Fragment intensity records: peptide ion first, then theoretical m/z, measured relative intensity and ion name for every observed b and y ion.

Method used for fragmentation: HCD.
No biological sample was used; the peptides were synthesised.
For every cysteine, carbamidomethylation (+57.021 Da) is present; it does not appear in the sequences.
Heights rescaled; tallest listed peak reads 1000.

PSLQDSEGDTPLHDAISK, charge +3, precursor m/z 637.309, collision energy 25
MZ:147.113 intensity:151 ann:y1
MZ:185.092 intensity:291 ann:b2
MZ:234.145 intensity:178 ann:y2
MZ:298.176 intensity:137 ann:b3
MZ:335.680 intensity:105 ann:y6++
MZ:418.266 intensity:68 ann:y4
MZ:426.235 intensity:157 ann:b4
MZ:440.748 intensity:645 ann:y8++
MZ:491.272 intensity:1000 ann:y9++
MZ:533.293 intensity:111 ann:y5
MZ:541.262 intensity:187 ann:b5
MZ:548.785 intensity:42 ann:y10++
MZ:577.296 intensity:191 ann:y11++
MZ:641.817 intensity:95 ann:y12++
MZ:670.352 intensity:204 ann:y6
MZ:685.333 intensity:469 ann:y13++
MZ:689.318 intensity:89 ann:b13++
MZ:742.847 intensity:409 ann:y14++
MZ:746.831 intensity:83 ann:b14++
MZ:757.336 intensity:60 ann:b7
MZ:782.350 intensity:127 ann:b15++
MZ:783.436 intensity:84 ann:y7
MZ:806.876 intensity:364 ann:y15++
MZ:838.892 intensity:87 ann:b16++
MZ:863.418 intensity:465 ann:y16++
MZ:880.489 intensity:322 ann:y8
MZ:906.934 intensity:504 ann:y17++
MZ:929.385 intensity:399 ann:b9
MZ:1030.432 intensity:75 ann:b10

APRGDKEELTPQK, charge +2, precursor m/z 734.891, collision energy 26
MZ:325.198 intensity:40 ann:b3
MZ:372.224 intensity:1000 ann:y3
MZ:473.272 intensity:119 ann:y4
MZ:497.247 intensity:94 ann:b5
MZ:549.283 intensity:51 ann:b10++
MZ:586.356 intensity:84 ann:y5
MZ:597.809 intensity:56 ann:b11++
MZ:650.846 intensity:114 ann:y11++
MZ:661.839 intensity:366 ann:b12++
MZ:715.398 intensity:39 ann:y6
MZ:754.384 intensity:34 ann:b7
MZ:883.427 intensity:87 ann:b8
MZ:972.536 intensity:66 ann:y8
MZ:996.511 intensity:154 ann:b9
MZ:1097.559 intensity:747 ann:b10

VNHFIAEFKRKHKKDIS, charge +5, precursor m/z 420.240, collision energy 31
MZ:106.050 intensity:621 ann:y1
MZ:110.071 intensity:471 ann:Imm-H
MZ:176.092 intensity:26 ann:b3++
MZ:214.119 intensity:16 ann:b2
MZ:219.134 intensity:82 ann:y2
MZ:243.141 intensity:50 ann:y6+++
MZ:295.679 intensity:18 ann:y5++
MZ:351.178 intensity:304 ann:b3
MZ:364.208 intensity:76 ann:y6++
MZ:380.572 intensity:19 ann:y9+++
MZ:428.256 intensity:29 ann:y7++
MZ:429.595 intensity:481 ann:y10+++
MZ:462.256 intensity:108 ann:y4
MZ:472.609 intensity:73 ann:y11+++
MZ:496.288 intensity:1000 ann:y12+++
MZ:498.246 intensity:133 ann:b4
MZ:506.307 intensity:72 ann:y8++
MZ:533.982 intensity:134 ann:y13+++
MZ:570.354 intensity:232 ann:y9++
MZ:583.005 intensity:300 ann:y14+++
MZ:590.351 intensity:156 ann:y5
MZ:611.330 intensity:66 ann:b5
MZ:628.692 intensity:60 ann:y15+++
MZ:643.888 intensity:396 ann:y10++
MZ:708.410 intensity:206 ann:y11++
MZ:743.928 intensity:436 ann:y12++
MZ:800.470 intensity:65 ann:y13++